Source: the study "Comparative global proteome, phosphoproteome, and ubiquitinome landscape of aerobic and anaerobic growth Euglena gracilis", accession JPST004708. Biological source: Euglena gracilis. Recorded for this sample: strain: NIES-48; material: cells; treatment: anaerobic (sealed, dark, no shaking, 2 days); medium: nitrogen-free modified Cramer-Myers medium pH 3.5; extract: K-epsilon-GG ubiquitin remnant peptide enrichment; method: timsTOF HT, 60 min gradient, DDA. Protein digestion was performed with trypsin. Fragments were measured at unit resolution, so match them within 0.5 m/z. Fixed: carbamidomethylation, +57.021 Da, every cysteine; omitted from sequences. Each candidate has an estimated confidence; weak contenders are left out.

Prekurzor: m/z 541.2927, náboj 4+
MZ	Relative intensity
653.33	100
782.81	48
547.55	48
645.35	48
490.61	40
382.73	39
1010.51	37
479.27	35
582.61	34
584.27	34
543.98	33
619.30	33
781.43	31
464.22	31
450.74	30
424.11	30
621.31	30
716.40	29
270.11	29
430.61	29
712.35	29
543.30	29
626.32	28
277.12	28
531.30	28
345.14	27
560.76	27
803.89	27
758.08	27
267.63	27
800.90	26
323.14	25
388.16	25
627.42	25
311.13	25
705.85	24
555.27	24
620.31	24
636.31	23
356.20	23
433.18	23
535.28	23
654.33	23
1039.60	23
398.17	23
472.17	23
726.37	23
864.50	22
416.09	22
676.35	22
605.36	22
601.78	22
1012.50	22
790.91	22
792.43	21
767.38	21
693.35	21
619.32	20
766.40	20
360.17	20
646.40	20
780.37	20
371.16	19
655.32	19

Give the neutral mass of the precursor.
The m/z less the proton mass (1.00728), all multiplied by 4, is 2161.142 Da.

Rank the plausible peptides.
YLSSIFTLQVNDKPHLMR
Assignment confidence: 99%

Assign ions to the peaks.
- 653.33: y5
- 1010.51: y8
- 619.30: y10++
- 781.43: y6
- 277.12: b2
- 803.89: b14++
- 555.27: y9++
- 636.31: y5-NH3
- 433.18: b4-H2O
- 654.33: y5 13C
- 726.37: y12++
- 676.35: y11++
- 693.35: b6-H2O